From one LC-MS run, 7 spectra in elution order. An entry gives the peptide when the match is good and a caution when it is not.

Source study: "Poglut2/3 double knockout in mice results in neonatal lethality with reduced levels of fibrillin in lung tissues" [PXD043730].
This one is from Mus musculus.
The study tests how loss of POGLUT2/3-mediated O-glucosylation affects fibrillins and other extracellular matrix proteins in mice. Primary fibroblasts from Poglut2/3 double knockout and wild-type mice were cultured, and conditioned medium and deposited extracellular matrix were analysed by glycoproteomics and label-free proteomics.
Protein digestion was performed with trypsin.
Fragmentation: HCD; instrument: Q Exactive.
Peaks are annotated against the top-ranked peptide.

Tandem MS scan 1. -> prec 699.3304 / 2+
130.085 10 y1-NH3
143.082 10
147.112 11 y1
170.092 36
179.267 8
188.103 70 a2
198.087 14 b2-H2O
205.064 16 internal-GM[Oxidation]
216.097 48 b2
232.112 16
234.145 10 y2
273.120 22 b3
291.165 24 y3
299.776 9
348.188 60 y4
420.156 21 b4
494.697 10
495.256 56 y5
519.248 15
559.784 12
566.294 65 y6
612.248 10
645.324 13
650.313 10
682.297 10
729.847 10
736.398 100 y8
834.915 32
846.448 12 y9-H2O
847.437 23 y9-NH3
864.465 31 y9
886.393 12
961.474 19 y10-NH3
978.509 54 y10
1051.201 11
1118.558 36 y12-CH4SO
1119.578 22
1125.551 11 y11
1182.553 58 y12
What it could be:
#1 [Carbamidomethyl]-SAGM[Oxidation]NQGLAFGGSK: leaning, 70%

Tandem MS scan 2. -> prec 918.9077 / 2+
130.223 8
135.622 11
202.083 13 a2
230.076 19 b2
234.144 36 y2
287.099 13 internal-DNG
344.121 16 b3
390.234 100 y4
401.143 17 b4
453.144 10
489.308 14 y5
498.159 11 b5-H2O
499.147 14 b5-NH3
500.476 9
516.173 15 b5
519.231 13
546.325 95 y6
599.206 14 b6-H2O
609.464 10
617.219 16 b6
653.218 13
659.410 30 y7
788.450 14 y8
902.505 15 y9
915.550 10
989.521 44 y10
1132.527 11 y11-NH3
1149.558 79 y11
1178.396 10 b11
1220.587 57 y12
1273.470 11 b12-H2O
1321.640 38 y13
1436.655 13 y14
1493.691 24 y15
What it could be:
#1 [Carbamidomethyl]-GDNGDTAC[Carbamidomethyl]SNEIGVGVSK: leaning, 65%
#2 GD[Carbamidomethyl]NGDTAC[Carbamidomethyl]SNEIGVGVSK: doubtful, 10%
Same sequence; the site is what is uncertain.

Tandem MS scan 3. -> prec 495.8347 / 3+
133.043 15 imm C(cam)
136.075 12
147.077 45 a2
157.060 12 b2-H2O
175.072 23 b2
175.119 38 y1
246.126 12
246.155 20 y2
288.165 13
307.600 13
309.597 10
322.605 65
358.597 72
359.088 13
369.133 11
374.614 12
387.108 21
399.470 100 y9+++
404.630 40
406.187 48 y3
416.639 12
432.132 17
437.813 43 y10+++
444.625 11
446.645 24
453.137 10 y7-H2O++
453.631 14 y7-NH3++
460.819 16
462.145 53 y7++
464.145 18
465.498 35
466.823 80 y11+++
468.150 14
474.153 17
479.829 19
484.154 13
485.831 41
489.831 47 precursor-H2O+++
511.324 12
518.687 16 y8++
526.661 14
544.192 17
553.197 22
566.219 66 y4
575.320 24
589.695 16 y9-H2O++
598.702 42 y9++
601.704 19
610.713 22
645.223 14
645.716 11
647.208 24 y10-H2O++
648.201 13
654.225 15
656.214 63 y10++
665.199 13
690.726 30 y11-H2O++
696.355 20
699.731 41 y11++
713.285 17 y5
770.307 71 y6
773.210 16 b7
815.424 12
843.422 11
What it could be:
#1 SSDC[Carbamidomethyl]IDGFC[Carbamidomethyl]C[Carbamidomethyl]AR plus a calcium ion in place of two protons (+37.947 Da), site not determined: fairly confident, 90%

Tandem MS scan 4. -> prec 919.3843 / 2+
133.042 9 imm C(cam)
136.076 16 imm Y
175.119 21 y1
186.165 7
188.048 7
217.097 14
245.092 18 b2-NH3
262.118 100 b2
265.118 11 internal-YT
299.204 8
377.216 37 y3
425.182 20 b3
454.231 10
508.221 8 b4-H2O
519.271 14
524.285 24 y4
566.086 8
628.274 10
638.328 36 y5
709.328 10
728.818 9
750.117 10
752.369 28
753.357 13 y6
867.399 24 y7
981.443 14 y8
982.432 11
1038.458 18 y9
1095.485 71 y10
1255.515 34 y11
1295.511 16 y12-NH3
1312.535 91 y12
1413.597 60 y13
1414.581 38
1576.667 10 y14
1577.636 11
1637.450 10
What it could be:
#1 FNYTGC[Carbamidomethyl]GGNNN[Deamidated]NFTTR: leaning, 80%
#2 FNYTGC[Carbamidomethyl]GGNN[Deamidated]NNFTTR: doubtful, 15%
Same sequence; the site is what is uncertain.

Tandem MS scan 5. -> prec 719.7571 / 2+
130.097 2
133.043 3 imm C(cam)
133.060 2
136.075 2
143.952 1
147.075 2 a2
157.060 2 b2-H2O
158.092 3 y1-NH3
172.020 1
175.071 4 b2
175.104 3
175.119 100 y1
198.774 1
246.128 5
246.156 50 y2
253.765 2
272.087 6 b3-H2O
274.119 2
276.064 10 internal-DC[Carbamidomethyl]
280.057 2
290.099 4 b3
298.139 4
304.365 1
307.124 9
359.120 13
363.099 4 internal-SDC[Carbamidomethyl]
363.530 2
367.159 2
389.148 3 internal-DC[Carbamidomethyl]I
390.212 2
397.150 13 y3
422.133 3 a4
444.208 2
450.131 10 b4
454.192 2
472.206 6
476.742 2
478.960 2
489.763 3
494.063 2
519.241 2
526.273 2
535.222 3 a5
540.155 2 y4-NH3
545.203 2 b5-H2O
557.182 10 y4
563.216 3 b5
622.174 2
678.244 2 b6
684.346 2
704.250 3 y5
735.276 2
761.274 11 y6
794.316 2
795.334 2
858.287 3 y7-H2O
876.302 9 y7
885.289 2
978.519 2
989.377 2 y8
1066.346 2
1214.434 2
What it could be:
#1 SSDC[Carbamidomethyl]IDGFC[Carbamidomethyl]C[Trioxidation]AR: fairly confident, 90%

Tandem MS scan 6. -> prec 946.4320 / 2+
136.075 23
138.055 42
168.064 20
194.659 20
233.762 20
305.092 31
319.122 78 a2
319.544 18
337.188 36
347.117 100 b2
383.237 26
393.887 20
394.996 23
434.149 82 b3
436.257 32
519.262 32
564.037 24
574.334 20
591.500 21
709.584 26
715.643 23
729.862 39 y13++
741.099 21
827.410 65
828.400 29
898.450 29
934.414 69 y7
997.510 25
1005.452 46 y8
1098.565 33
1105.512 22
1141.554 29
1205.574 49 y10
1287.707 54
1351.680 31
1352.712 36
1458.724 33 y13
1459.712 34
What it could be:
#1 C[Carbamidomethyl]WSPGVTVAPEM[Oxidation]C[Carbamidomethyl]P[Oxidation]IR: doubtful, 20%
#2 C[Carbamidomethyl]WSPGVTVAP[Oxidation]EM[Oxidation]C[Carbamidomethyl]PIR: doubtful, 15%
Same sequence; the site is what is uncertain.

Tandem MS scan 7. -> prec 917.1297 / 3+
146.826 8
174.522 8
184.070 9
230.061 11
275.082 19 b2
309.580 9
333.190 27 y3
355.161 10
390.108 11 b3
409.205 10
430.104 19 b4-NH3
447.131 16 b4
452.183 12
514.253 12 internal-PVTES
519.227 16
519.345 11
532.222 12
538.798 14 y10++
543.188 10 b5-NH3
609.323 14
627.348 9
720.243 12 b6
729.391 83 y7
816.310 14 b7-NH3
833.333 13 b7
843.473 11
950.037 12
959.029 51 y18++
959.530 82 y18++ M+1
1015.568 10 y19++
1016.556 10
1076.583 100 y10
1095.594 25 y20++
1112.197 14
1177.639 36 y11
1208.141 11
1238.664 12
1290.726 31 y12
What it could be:
#1 C[Carbamidomethyl]NN[Deamidated]GIC[Carbamidomethyl]IPVTESILTPHIPALDGTR: fairly confident, 90%